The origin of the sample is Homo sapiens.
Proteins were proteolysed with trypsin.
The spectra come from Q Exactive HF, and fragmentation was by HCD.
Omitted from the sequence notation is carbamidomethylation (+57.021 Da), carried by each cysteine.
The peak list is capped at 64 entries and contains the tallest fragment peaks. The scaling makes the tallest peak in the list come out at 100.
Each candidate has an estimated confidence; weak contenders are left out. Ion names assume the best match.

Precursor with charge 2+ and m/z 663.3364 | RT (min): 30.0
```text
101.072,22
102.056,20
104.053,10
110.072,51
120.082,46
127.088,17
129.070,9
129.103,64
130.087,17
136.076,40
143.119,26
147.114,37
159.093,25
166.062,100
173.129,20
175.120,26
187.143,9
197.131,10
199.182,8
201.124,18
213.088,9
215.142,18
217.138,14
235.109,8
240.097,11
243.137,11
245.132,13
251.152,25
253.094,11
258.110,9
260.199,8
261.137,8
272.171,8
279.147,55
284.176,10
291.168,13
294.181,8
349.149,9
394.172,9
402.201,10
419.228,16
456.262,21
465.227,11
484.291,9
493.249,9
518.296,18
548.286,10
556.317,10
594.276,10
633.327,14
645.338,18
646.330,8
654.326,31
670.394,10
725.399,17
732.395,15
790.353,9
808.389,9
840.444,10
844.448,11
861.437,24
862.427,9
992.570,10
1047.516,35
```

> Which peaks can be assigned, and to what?
y1 +K: 147.114
y3 +GS: 291.168
y4 +Q: 419.228
y5 +V: 518.296
y6 +D: 633.327
y7 +V: 732.395
y8 +E: 861.437
y9 +W: 1047.516
b1 +[Formyl]-H: 166.062
b2 +L: 279.147
b3 +W: 465.227
b4 +E: 594.276
y1-H2O: 129.103
y1-NH3: 130.087
y4-NH3: 402.201
b2-H2O: 261.137
b6-H2O: 790.353
a2: 251.152
p-H2O++: 654.326
Imm-Q: 101.072
Imm-E: 102.056
Imm-H: 110.072
Imm-W: 159.093

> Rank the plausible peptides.
[Formyl]-HLWEVDVQGSK (0.90)